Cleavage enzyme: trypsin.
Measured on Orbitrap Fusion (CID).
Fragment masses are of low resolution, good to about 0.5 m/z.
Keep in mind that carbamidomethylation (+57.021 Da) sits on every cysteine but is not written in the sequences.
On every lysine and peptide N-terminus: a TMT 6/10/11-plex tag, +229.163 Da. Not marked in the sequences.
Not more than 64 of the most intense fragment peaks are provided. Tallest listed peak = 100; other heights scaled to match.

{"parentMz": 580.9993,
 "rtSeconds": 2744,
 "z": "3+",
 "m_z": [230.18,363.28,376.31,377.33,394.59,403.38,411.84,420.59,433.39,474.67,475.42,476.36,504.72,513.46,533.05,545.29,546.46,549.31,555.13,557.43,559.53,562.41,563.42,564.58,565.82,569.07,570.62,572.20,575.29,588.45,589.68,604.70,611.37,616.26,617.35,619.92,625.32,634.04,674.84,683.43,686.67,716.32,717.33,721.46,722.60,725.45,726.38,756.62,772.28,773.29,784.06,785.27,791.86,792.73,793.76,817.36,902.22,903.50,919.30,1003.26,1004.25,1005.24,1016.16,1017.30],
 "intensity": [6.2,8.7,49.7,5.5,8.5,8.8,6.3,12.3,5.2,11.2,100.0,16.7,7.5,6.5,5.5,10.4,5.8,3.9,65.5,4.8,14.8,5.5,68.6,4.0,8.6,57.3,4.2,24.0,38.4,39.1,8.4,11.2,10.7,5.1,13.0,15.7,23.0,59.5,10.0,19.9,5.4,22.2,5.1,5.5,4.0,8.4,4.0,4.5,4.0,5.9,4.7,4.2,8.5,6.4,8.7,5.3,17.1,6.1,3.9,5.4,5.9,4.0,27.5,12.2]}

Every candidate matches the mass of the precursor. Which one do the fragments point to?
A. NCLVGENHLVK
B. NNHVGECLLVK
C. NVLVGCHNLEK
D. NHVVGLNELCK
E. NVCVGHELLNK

The answer is A, NCLVGENHLVK.

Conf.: very strong, 99%
Ions assigned:
| m/z | ion |
|---|---|
| 363.28 | y_4++ |
| 376.31 | y_1 |
| 377.33 | y_1 iso1 |
| 420.59 | y_5++ |
| 475.42 | y_2 |
| 476.36 | y_2 iso1 |
| 513.46 | y_7++ |
| 575.29 | precursor-H2O+++ |
| 588.45 | y_3 |
| 617.35 | b_3 |
| 625.32 | b_9-NH3++ or b_9-H2O++ |
| 634.04 | b_9++ |
| 674.84 | b_10-NH3++ or b_10-H2O++ |
| 683.43 | b_10++ |
| 716.32 | b_4 |
| 717.33 | b_4 iso1 |
| 725.45 | y_4 |
| 726.38 | y_4 iso1 |
| 773.29 | b_5 |